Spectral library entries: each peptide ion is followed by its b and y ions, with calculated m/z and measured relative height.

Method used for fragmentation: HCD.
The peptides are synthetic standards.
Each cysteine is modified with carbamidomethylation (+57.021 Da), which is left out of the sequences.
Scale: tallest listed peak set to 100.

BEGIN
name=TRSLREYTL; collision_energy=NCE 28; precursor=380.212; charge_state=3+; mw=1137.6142
Peak	MZ	I	assignment
1	504.267	100	b8++
2	453.743	87	b7++
3	372.212	89	b6++
4	307.690	13	b5++
5	233.150	6	y2
6	132.102	84	y1
END

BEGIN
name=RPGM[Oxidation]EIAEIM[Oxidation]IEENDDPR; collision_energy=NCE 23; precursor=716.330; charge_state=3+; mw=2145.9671
Peak	MZ	I	assignment
1	1273.628	6	b11
2	1160.544	24	b10
3	1134.473	19	y9
4	1013.508	26	b9
5	987.438	42	y8
6	938.409	16	b16++
7	900.424	37	b8
8	874.354	55	y7
9	823.382	2	b14++
10	771.382	10	b7
11	766.360	12	b13++
12	745.311	33	y6
13	701.839	25	b12++
14	700.345	9	b6
15	637.318	37	b11++
16	624.282	15	y10++
17	616.269	19	y5
18	580.776	100	b10++
19	567.740	16	y9++
20	507.258	35	b9++
21	502.226	6	y4
22	494.223	11	y8++
23	450.716	17	b8++
24	437.680	1	y7++
25	387.199	6	y3
26	386.195	2	b7++
27	373.159	1	y6++
28	272.172	70	y2
29	254.161	1	b2
30	175.119	1	y1
END

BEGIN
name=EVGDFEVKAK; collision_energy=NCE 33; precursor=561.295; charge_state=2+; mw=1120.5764
Peak	MZ	I	assignment
1	992.541	2	y9
2	975.478	2	b9
3	904.441	1	b8
4	893.473	100	y8
5	836.451	12	y7
6	776.346	1	b7
7	721.424	46	y6
8	677.278	1	b6
9	574.356	31	y5
10	548.235	15	b5
11	496.774	8	y9++
12	447.240	17	y8++
13	445.313	35	y4
14	418.729	7	y7++
15	401.167	2	b4
16	361.216	15	y6++
17	346.245	39	y3
18	286.140	1	b3
19	229.118	15	b2
20	218.150	24	y2
21	147.113	14	y1
END